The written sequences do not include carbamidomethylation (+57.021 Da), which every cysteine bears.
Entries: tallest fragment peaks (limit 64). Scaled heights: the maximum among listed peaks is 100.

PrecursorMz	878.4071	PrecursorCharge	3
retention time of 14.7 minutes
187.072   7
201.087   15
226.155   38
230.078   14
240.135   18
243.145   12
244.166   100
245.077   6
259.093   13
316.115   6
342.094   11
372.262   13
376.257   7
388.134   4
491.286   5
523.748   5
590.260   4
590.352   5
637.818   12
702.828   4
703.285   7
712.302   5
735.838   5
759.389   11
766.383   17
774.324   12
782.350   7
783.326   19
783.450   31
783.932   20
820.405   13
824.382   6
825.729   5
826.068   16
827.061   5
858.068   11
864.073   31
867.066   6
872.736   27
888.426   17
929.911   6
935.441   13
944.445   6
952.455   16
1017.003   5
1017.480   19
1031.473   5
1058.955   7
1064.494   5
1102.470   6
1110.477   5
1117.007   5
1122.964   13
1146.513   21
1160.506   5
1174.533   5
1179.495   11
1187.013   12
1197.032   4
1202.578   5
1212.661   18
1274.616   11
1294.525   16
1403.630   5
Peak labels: y(2) = 244.166 | y(2)-H2O = 226.155 | precursor-NH3+++ = 872.736 | y(9) = 1146.513 | y(8) = 1017.480 | y(7) = 888.426 | y(12)++ = 766.383 | y(15)++ = 952.455 | int(AE) = 201.087 | b(2) = 230.078 | y(3) = 372.262 | int(EE) = 259.093 | b(18)-NH3++ = 1122.964 | y(10)++ = 637.818 | b(19)-NH3++ = 1187.013 | int(NK) = 243.145 | y(10) = 1274.616 | y(6) = 759.389 | b(9) = 1102.470 | int(ED) = 245.077 | y(20)+++ = 825.729 | y(19)++ = 1202.578 | b(12)-NH3++ = 735.838 | b(6)-H2O = 712.302 | int(EEE) = 388.134
Peptide matches:
1) (+43.01)-DAEENKKEDKEKEEEEEEKPK	0.99
Chemical formula: C107H173N29O48
Theoretical neutral mass: 2632.1988 Da
Precursor mass error: +0.3 ppm
Explained intensity: 52%
Bonds covered: 11 of 20
Species: Homo sapiens
Order not shown by the fragments: E3-K6, K7-D9, K10-E11, P20-K21

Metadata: Species of origin: Homo sapiens. Experimental condition: material: lung tissue; clinical group: lung squamous cell carcinoma tumor; method: label-free LC-MS/MS, Q Exactive, basic reversed-phase fractionation; fraction: bRPLC fraction 03. Proteins were proteolysed with trypsin. Peptides were fragmented with HCD.